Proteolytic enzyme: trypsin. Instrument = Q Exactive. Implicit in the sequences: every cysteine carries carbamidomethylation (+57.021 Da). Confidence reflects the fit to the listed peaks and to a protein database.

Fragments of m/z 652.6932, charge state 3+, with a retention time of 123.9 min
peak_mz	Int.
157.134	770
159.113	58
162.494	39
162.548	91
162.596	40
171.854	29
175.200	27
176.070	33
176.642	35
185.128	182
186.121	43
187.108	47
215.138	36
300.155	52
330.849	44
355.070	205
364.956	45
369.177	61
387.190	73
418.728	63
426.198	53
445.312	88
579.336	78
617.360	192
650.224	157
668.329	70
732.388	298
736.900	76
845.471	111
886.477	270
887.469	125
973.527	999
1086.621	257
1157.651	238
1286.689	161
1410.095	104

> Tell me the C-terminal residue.
K, that is, lysine.

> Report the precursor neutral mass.
1955.058 Da, obtained as 3 × (m/z − 1.00728).

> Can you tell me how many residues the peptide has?
20 residues in total.

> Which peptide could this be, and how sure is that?
AIEGLSVEALGALDGDLKGK
Conf.: confident

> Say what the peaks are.
157.134: a2 | 185.128: b2 | 186.121: y2-H2O | 187.108: y2-NH3 | 300.155: internal IEG | 387.190: internal EGLS | 445.312: y4 | 579.336: y12++ | 617.360: y6 | 732.388: y7 | 736.900: y15++ | 845.471: y8 | 886.477: y18++ | 973.527: y10 | 1086.621: y11 | 1157.651: y12 | 1286.689: y13

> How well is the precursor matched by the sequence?
By calculation the m/z is 652.6931, which means an error of +0.1 ppm.

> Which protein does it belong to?
creatine kinase (ckbb, A0A6P6RNX1, Carassius auratus), residues 153 to 172; the same sequence is also encoded elsewhere (other genes: 1).

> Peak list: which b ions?
b2.